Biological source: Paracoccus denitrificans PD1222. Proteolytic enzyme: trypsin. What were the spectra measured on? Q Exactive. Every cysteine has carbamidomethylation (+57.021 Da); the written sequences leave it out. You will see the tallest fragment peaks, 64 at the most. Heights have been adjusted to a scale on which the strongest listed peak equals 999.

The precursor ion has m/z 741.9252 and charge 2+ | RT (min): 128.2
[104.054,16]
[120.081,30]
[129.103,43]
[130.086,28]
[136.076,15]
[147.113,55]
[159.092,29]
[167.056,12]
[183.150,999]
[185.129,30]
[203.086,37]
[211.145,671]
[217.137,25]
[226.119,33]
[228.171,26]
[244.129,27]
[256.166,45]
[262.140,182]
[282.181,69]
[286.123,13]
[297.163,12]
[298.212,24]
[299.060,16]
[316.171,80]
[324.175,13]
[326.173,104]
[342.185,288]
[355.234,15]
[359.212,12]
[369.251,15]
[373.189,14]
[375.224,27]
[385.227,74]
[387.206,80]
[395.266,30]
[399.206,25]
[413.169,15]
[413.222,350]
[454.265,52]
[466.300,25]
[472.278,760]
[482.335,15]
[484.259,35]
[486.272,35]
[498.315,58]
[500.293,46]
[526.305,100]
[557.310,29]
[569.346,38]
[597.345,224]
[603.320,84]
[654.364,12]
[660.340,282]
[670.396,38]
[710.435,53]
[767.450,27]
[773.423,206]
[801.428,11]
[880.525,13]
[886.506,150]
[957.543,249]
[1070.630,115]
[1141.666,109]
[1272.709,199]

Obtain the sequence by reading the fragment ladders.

A precursor at m/z 741.9252 with charge 2+ means a neutral mass of 1481.836 Da.

The y ladder begins at 19.018 (water plus a proton) and is read from the C-terminus:
y1 147.113: +128.095 = K
y2 262.140: +115.027 = D
y3 375.224: +113.084 = L/I
y4 472.278: +97.054 = P
y5 603.320: +131.042 = M
y6 660.340: +57.020 = G
y7 773.423: +113.083 = L/I
y8 886.506: +113.083 = L/I
y9 957.543: +71.037 = A
y10 1070.630: +113.087 = L/I
y11 1141.666: +71.036 = A
y12 1272.709: +131.043 = M
How far from the last y ion to MH+? 210.13 = a gap, perhaps L/I + P

From the N-terminus, the b series, with one proton (1.007) as its origin:
b2 211.145: +210.138 = a gap, perhaps L/I + P
b3 342.185: +131.040 = M
b4 413.222: +71.037 = A
b5 526.305: +113.083 = L/I
b6 597.345: +71.040 = A
b7 710.435: +113.090 = L/I
b9 880.525: +170.090 = a gap, perhaps A + V, or G + L/I

So far the sequence reads (210.138 Da)MALALLGMPLDK, with masses in place of the unread parts. L = Leu or Ile.

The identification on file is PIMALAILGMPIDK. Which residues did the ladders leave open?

210.138 Da is PI, whose residues add up to 210.137.
Its calculated mass is 1481.835 Da, and the precursor gives 1481.836.

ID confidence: 99%
Peak annotations:
| m/z | ion |
|---|---|
| 104.054 | immonium M |
| 129.103 | y1-H2O |
| 130.086 | y1-NH3 |
| 147.113 | y1 |
| 183.150 | a2 |
| 185.129 | internal AL |
| 203.086 | internal MA |
| 211.145 | b2 |
| 244.129 | y2-H2O |
| 256.166 | internal ALA |
| 262.140 | y2 |
| 286.123 | internal GMP |
| 298.212 | internal LAI |
| 316.171 | internal IMA |
| 324.175 | b3-H2O |
| 326.173 | internal PID |
| 342.185 | b3 |
| 355.234 | internal AILG |
| 369.251 | internal ALAI |
| 375.224 | y3 |
| 385.227 | a4 |
| 387.206 | internal MALA |
| 399.206 | internal LGMP |
| 413.222 | b4 |
| 454.265 | y4-H2O |
| 472.278 | y4 |
| 498.315 | a5 |
| 526.305 | b5 |
| 569.346 | a6 |
| 597.345 | b6 |
| 603.320 | y5 |
| 660.340 | y6 |
| 710.435 | b7 |
| 773.423 | y7 |
| 880.525 | b9 |
| 886.506 | y8 |
| 957.543 | y9 |
| 1070.630 | y10 |
| 1141.666 | y11 |
| 1272.709 | y12 |